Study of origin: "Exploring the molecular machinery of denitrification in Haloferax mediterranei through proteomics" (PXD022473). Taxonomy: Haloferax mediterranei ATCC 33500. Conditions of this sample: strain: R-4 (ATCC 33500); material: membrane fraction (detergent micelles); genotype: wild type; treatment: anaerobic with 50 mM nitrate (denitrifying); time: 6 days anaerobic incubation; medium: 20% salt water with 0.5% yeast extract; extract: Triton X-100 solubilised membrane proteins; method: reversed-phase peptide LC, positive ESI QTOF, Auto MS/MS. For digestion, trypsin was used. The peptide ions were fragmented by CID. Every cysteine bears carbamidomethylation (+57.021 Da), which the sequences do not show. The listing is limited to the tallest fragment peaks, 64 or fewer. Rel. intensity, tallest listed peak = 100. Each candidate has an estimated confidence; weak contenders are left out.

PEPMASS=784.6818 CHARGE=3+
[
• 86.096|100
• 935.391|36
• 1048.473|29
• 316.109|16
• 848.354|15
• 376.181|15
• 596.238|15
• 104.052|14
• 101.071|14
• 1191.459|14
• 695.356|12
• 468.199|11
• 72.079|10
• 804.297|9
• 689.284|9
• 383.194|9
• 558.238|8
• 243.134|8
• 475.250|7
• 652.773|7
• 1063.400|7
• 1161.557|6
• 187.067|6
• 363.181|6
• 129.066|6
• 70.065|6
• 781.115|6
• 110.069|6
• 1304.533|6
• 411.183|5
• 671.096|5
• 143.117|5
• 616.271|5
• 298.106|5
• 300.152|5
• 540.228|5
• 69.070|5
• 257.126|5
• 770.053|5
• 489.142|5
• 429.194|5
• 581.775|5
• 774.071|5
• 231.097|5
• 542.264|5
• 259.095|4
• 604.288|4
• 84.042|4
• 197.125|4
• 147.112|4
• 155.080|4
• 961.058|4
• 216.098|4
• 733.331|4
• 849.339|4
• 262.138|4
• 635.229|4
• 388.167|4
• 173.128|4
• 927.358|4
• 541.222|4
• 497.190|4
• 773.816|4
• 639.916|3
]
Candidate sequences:
- EGEIEMDMQQILSDEEVNDK	0.99
Modifications: none | Calculated mass: 2351.0145 Da | Precursor error: +3.9 ppm | Share of listed intensity explained: 68% | Precursor neutral mass: 2351.024 Da
Fragment ions: {"72.079": "Imm-V", "86.096": "Imm-L/I", "101.071": "Imm-Q", "104.052": "Imm-M", "147.112": "y(1)", "187.067": "b(2)", "243.134": "internal-EI", "262.138": "y(2)", "298.106": "b(3)-H2O", "300.152": "internal-GEI", "316.109": "b(3)", "376.181": "y(3)", "411.183": "b(4)-H2O", "429.194": "b(4)", "468.199": "y(8)++", "475.250": "y(4)", "540.228": "b(5)-H2O", "558.238": "b(5)", "604.288": "y(5)", "689.284": "b(6)", "733.331": "y(6)", "804.297": "b(7)", "848.354": "y(7)", "935.391": "y(8)", "1048.473": "y(9)", "1063.400": "b(9)", "1161.557": "y(10)", "1191.459": "b(10)", "1304.533": "b(11)"}